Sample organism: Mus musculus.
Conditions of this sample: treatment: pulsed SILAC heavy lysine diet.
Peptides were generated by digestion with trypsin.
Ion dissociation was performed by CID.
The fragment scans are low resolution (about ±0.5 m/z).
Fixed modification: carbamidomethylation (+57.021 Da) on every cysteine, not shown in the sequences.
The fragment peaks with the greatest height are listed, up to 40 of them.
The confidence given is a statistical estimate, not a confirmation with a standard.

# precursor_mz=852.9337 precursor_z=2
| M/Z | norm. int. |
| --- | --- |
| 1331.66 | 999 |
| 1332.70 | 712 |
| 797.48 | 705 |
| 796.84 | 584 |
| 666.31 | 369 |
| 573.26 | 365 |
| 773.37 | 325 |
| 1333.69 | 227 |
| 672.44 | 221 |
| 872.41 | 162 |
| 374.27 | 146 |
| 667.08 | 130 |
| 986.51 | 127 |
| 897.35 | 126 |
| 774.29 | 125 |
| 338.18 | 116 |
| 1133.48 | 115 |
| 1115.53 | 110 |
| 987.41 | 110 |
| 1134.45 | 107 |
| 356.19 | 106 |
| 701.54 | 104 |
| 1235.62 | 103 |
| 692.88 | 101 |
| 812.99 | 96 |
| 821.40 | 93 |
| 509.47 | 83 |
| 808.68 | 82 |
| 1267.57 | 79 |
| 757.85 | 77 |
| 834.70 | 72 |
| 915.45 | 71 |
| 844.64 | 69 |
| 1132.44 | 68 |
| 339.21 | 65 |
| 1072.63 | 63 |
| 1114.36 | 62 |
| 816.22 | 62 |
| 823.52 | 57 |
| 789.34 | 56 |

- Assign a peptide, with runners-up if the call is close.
  STGGAPTFNVTVTM(ox)TAK(+6)
Conf.: 99%

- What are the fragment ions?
  356.19 [b5-H2O] | 374.27 [b5] | 573.26 [y5] | 666.31 [y12^2+] | 672.44 [y6] | 692.88 [y13-H2O^2+] | 773.37 [y7] | 774.29 [y7 iso1] | 816.22 [b9-NH3] | 872.41 [y8] | 915.45 [b10-NH3] | 986.51 [y9] | 1115.53 [b12-NH3 or y10-H2O] | 1132.44 [b12] | 1133.48 [y10] | 1331.66 [y12] | 1332.70 [y12 iso1]

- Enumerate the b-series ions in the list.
  b5 and b12.

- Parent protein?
  Profilin-1 (Pfn1, P62962), residues 92 to 108.